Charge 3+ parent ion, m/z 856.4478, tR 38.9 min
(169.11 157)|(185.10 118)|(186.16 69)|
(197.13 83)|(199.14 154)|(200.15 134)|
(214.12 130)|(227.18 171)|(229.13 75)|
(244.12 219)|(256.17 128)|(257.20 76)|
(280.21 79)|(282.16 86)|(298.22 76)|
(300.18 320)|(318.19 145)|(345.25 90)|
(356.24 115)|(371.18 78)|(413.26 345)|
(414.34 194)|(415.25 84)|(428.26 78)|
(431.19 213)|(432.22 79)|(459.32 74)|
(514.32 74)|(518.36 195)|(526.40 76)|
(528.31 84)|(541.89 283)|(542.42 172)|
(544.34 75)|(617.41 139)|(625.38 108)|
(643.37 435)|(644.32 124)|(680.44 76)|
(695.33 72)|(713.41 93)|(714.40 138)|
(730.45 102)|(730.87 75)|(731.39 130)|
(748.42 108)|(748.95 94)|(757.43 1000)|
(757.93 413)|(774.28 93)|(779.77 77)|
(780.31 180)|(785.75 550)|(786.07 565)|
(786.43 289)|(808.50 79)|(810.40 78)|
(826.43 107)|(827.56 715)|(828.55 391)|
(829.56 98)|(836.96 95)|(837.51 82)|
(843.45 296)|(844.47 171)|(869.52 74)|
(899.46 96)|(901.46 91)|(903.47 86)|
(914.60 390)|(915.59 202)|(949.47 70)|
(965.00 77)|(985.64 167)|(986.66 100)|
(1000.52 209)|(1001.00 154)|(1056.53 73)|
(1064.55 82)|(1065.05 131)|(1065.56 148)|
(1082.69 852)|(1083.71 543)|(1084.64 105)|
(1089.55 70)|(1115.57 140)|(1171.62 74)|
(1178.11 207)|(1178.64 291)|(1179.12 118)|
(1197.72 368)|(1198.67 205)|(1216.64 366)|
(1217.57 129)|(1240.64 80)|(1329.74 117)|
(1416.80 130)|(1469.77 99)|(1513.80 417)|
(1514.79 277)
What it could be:
1) DTTIINNAPTDTLDPASPLVNLGSK - 99%
PTMs: none | Chemical formula: C110H183N29O41 | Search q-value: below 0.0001 | From protein: UbiD family decarboxylase (Nmar_0555, A9A238) | Protein positions: 415-439 | Order not fixed by the main ion series: D1-T3, N6-A8, P9-L13, N21-K25
Peak identities:
y11: 1082.69
y8: 827.56
y11 isotope: 1083.71
y8 isotope: 828.55
y9: 914.60
y12: 1197.72
b4-18: 413.26
b3-18: 300.18
b8: 843.45
y11(2+): 541.89
b4: 431.19
y12 isotope: 1198.67
y9 isotope: 915.59
y5: 518.36
b8 isotope: 844.47
y10: 985.64
b2-18: 199.14
b3: 318.19
y6: 617.41
b8-17: 826.43
y7: 730.45
y10 isotope: 986.66
b12-17: 1240.64
b4 isotope: 432.22
b5-18: 526.40
b5: 544.34

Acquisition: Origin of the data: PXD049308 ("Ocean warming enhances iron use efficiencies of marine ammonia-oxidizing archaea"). Sampled organism(s): Nitrosopumilus maritimus SCM1. Sample details: strain: SCM1; material: whole cells; medium: trace metal clean medium with 1 mM ammonia. The proteins had been digested by trypsin. Instrument for these spectra: Orbitrap Fusion. Fragment masses are of low resolution, good to about 0.5 m/z.